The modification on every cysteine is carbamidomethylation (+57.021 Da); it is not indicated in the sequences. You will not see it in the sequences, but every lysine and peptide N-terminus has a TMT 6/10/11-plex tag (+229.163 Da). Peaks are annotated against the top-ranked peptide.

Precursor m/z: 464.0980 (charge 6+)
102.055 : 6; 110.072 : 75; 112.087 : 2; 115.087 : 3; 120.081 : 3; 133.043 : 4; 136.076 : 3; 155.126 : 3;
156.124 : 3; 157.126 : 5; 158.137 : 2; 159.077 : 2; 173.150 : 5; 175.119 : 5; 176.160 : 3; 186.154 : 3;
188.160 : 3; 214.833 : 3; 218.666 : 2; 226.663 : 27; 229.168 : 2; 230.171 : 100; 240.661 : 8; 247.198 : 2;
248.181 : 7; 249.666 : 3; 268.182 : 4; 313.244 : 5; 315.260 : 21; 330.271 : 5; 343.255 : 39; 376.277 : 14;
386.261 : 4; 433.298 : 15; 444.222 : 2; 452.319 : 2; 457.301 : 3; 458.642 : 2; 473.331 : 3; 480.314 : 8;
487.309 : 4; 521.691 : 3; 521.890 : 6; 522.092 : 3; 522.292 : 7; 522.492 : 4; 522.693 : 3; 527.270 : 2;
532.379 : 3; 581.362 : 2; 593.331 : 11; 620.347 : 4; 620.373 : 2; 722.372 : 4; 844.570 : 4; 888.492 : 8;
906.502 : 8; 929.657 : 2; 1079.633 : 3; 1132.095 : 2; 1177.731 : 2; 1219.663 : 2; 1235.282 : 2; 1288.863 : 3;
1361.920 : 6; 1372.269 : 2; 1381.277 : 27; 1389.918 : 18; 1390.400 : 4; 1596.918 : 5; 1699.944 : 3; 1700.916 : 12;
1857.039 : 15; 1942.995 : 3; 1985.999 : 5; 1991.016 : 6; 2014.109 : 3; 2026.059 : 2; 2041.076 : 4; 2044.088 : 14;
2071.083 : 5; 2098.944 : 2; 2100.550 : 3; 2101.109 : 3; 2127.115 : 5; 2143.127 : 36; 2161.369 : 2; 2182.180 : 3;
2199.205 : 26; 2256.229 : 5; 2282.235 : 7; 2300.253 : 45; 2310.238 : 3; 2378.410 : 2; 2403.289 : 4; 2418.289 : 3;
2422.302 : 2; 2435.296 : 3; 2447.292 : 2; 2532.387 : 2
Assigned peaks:
- y1, 376.277
- y2, 433.298
- y3, 593.331
- y4, 722.372
- y5, 1079.633
- y7, 1596.918
- y9, 1857.039
- y12, 2199.205
- y13, 2300.253
- b1, 343.255
- b2, 480.314
- b2^2, 240.661
- b3, 581.362
- y12-NH3, 2182.180
- y13-H2O, 2282.235
- b4-H2O, 620.373
- b6-NH3, 906.502
- a1, 315.260
- a2, 452.319
- int TG, 159.077
- int TGER, 444.222
- int KE, 487.309
- immonium E, 102.055
- immonium H, 110.072
- immonium R-NH3, 112.087
- immonium C(cam), 133.043
- immonium Y, 136.076
- intact tag, 230.171
Assignment: IHTGERPYKCKECGK
Reliability: confident, 99%
Modified residues: only the fixed ones
Theoretical neutral mass: 2778.5445 Da
Explained intensity: 54%
Precursor neutral mass: 2778.544 Da
Order taken from the database: G4-R6, P7-Y8, K9-C10

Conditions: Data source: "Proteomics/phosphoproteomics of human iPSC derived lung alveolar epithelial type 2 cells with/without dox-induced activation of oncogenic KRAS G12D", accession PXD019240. Species of origin: Homo sapiens. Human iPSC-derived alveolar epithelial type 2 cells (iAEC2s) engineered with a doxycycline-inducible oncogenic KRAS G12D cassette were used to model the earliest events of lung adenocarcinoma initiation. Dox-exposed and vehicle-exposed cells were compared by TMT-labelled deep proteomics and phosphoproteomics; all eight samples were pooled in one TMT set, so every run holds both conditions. Sample conditions: strain: iPSC line with NKX2-1 GFP and SFTPC tdTomato reporters; material: iPSC-derived alveolar epithelial type 2 cells; genotype: doxycycline-inducible KRAS G12D in AAVS1; extract: whole proteome; tmt mix: doxycycline vs vehicle. Protein cleavage by trypsin. The mass spectrometer was Q Exactive HF-X. Fragment peaks have been charge-reduced to 1+ wherever their charge could be determined.